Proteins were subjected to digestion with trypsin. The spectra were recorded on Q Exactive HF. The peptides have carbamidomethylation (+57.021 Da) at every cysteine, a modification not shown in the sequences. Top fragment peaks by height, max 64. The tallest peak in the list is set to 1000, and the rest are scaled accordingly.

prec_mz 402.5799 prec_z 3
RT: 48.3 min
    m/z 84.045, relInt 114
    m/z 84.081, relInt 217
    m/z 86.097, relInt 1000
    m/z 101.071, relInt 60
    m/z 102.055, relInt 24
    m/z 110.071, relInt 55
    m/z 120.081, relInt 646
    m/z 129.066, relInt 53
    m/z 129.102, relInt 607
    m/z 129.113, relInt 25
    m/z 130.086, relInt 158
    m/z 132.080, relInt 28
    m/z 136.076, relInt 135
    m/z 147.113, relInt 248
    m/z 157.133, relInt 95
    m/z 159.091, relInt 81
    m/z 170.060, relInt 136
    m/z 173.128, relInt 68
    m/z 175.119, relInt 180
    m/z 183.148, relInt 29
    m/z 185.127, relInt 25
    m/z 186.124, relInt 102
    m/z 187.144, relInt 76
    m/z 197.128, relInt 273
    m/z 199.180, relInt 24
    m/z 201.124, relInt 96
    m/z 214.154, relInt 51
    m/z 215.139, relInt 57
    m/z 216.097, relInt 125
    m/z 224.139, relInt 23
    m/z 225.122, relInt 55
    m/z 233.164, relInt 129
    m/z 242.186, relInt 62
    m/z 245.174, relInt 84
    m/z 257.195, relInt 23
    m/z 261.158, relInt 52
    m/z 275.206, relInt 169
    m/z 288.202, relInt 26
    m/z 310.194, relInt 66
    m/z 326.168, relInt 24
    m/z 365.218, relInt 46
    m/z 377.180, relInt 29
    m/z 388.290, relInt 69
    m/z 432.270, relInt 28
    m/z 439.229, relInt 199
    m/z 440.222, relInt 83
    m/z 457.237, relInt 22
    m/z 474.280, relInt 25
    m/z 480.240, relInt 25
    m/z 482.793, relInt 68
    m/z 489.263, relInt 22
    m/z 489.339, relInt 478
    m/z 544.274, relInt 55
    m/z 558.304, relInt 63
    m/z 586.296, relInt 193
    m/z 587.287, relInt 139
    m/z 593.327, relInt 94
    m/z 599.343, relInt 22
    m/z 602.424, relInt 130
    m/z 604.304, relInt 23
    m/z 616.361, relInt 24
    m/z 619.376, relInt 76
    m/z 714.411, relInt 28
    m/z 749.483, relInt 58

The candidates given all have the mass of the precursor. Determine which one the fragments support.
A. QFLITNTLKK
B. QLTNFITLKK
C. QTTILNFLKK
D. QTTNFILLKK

Select B (QLTNFITLKK). Counting the matched b and y ions gives 5 for A, 11 for B, 3 for C and 3 for D.

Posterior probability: 99%
Assignments:
- 84.05: immonium Q-NH3
- 84.08: immonium K-NH3
- 86.10: immonium L/I
- 101.07: a1
- 120.08: immonium F
- 129.10: y1-H2O
- 130.09: y1-NH3
- 147.11: y1
- 187.14: int. LT-CO
- 197.13: int. LT-H2O
- 214.15: a2
- 215.14: int. LT
- 216.10: int. TN
- 224.14: b2-H2O
- 225.12: b2-NH3
- 233.16: int. FI-CO
- 242.19: int. LK
- 245.17: y4++
- 257.20: y2-H2O
- 261.16: int. FI
- 275.21: y2
- 326.17: b3-NH3
- 388.29: y3
- 432.27: y7++
- 439.23: b4-H2O
- 457.24: b4
- 474.28: y8-NH3++
- 482.79: y8++
- 489.34: y4
- 586.30: b5-H2O
- 587.29: b5-NH3
- 602.42: y5
- 604.30: b5
- 749.48: y6